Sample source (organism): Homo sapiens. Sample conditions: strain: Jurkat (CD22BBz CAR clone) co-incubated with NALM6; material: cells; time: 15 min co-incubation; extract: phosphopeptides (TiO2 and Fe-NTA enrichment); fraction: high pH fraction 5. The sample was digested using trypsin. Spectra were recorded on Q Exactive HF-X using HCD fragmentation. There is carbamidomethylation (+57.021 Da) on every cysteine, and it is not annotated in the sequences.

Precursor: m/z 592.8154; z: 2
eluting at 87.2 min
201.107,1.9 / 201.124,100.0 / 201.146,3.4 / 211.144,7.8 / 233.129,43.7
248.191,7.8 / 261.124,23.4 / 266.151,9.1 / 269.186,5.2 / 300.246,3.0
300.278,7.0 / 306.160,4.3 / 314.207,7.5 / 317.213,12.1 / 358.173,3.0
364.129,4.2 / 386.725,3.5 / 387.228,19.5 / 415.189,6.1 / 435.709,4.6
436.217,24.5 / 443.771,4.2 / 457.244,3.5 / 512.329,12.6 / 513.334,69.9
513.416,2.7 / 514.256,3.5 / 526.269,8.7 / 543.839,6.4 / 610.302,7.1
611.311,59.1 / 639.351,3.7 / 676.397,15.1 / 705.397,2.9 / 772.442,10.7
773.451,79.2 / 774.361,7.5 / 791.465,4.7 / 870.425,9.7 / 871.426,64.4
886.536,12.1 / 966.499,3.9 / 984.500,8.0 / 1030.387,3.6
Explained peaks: 248.191 -> y2 +PK(+4.03), 415.189 -> y3 +S(+79.97), 514.256 -> y4 +V, 611.311 -> y5 +P, 306.160 -> y5²⁺, 871.426 -> y7 +PY, 436.217 -> y7²⁺, 984.500 -> y8 +L, 201.124 -> b2 +SI, 314.207 -> b3 +L, 317.213 -> y3-H3PO4, 513.334 -> y5-H3PO4, 676.397 -> y6-H3PO4, 773.451 -> y7-H3PO4, 387.228 -> y7-H3PO4²⁺, 886.536 -> y8-H3PO4, 966.499 -> y8-H2O, 443.771 -> y8-H3PO4²⁺, 211.144 -> internal LP, 233.129 -> internal PY-CO, 261.124 -> internal PY, 364.129 -> internal PVS(+79.97), 457.244 -> internal PYPV
Best candidate: SILPYPVS(+79.97)PK(+4.03)
Certainty: 0.99
Mods: phosphorylation on S8 and a SILAC label on K10
Elemental formula: C53H82[2H]4N11O17P
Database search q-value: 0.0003
Taxon: Homo sapiens
Precursor neutral mass: 1183.616 Da